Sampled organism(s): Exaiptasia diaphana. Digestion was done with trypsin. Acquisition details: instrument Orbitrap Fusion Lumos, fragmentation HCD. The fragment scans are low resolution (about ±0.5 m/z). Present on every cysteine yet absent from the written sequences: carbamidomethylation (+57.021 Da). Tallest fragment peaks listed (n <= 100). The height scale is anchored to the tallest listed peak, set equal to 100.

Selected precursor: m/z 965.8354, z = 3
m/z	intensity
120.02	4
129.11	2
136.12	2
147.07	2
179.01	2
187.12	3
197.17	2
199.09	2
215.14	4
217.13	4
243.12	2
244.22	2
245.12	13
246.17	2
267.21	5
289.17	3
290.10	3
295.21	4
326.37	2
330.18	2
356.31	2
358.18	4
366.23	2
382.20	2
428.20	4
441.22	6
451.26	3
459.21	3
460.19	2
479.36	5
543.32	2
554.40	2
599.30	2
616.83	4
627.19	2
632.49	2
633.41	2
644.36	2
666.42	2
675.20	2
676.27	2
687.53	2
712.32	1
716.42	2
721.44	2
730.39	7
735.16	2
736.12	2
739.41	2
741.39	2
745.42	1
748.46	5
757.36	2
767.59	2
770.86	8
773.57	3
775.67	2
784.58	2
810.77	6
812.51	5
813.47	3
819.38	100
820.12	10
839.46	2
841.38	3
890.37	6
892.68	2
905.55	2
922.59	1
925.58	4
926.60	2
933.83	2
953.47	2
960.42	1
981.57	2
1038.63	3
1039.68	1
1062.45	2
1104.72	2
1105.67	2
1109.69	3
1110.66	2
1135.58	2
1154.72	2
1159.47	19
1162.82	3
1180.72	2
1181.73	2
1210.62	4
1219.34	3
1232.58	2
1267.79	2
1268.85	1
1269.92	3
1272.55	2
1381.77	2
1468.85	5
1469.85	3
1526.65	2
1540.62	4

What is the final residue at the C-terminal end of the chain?
K = lysine.

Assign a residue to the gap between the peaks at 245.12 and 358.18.
A residue mass of 113.08, that of leucine or isoleucine (L/I), matches the observed gap of 113.06.

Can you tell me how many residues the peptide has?
27 residues.

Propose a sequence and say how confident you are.
1) DEITLDGNDLELVSNSAALIHQSTLVK - very high, 99%

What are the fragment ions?
245.12 = b2; 441.22 = b4-H2O; 1468.85 = y14; 812.51 = y7; 217.13 = a2; 358.18 = b3; 925.58 = y8; 459.21 = b4; 1469.85 = y14 M+1; 1269.92 = y24++; 1109.69 = y10; 1038.63 = y9; 1219.34 = y23++; 330.18 = a3; 1180.72 = y11; 735.16 = y14++; 1110.66 = y10 M+1; 926.60 = y8 M+1; 1181.73 = y11 M+1; 1039.68 = y9 M+1

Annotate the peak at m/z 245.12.
m/z: 245.12 | Ion: b2 | Description: the first 2 residues (DE), charge 1+

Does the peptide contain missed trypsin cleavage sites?
Missed sites: 0.

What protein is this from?
Large ribosomal subunit protein uL6 (A0A913Y6I0), residues 140 to 166.

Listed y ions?
y7, y8, y9, y10, y11, y14, y23 and y24.